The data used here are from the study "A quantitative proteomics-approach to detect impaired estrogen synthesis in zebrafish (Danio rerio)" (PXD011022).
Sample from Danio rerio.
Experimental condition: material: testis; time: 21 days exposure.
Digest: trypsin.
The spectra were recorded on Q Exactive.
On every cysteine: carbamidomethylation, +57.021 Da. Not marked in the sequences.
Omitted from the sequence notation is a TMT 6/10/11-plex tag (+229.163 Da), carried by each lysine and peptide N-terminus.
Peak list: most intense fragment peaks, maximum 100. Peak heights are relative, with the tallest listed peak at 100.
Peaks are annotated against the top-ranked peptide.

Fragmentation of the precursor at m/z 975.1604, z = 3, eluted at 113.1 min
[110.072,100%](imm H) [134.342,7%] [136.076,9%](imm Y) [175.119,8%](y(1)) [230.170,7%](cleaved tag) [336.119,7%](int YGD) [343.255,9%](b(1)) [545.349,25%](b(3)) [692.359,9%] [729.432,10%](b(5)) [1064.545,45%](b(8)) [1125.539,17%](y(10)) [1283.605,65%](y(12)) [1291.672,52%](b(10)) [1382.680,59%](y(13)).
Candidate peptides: {"LTTPSYGDLNHLVSATMSGVTTCLR": "good"}
Modified residues: only the fixed ones | Elemental formula: C122[13C]4H208N33[15N]O41S2 | Precursor error: -6.4 ppm | Matched intensity: 96% | Bond coverage: 9 of 24 | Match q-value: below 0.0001 | Residues the ladder does not order: P4-S5, Y6-D8, L9-N10, H11-L12, S14-A15, T16-L24